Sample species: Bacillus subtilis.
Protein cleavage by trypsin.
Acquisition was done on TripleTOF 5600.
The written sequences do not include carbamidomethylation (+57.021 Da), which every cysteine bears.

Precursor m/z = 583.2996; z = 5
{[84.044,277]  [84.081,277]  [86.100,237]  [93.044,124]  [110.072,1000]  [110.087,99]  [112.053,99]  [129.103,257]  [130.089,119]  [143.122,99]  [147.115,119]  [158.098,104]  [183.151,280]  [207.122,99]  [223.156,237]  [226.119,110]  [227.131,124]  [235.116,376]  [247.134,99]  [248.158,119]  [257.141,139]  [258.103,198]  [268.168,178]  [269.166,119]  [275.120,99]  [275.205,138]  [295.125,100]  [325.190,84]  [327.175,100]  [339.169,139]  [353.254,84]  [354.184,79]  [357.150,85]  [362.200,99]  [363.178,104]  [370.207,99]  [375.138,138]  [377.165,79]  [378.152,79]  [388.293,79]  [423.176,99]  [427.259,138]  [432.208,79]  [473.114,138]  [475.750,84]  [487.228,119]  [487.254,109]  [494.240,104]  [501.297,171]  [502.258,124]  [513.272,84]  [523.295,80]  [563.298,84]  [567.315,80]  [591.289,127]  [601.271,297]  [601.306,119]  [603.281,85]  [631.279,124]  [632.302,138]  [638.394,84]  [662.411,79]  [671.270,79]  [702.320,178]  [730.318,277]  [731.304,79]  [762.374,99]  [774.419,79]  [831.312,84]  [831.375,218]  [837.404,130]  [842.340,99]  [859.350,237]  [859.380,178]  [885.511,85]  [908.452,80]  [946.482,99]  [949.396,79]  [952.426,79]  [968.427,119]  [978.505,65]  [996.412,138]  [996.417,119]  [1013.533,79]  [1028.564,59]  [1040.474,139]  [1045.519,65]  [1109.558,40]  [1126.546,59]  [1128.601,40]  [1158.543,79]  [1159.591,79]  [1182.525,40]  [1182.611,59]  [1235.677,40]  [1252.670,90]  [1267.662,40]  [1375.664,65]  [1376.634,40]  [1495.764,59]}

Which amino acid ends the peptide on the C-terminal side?
Lysine, K.

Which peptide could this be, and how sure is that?
NNRTDEEHPLGIFHPHQEVHHIKK [near certain]

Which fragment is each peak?
110.072 -> imm H, 601.271 -> b5, 84.044 -> imm E-H2O, 84.081 -> imm K-NH3, 730.318 -> b6, 129.103 -> y1-H2O, 859.350 -> b7, 268.168 -> internal PLG, 702.320 -> a6, 275.205 -> y2, 632.302 -> b11^2+, 996.412 -> b8, 591.289 -> internal PHQEV, 487.228 -> internal NRTD, 147.115 -> y1, 968.427 -> a8, 363.178 -> internal PHQ, 494.240 -> internal HQEV, 762.374 -> b13^2+, 842.340 -> b7-NH3, 1252.670 -> y10, 357.150 -> b6-NH3^2+, 662.411 -> y5, 388.293 -> y3, 1376.634 -> b12, 1235.677 -> y10-NH3

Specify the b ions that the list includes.
b5, b6, b7, b8, b11, b12 and b13.

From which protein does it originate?
Galactose-1-phosphate uridylyltransferase (galT, P39575), residues 376 to 399.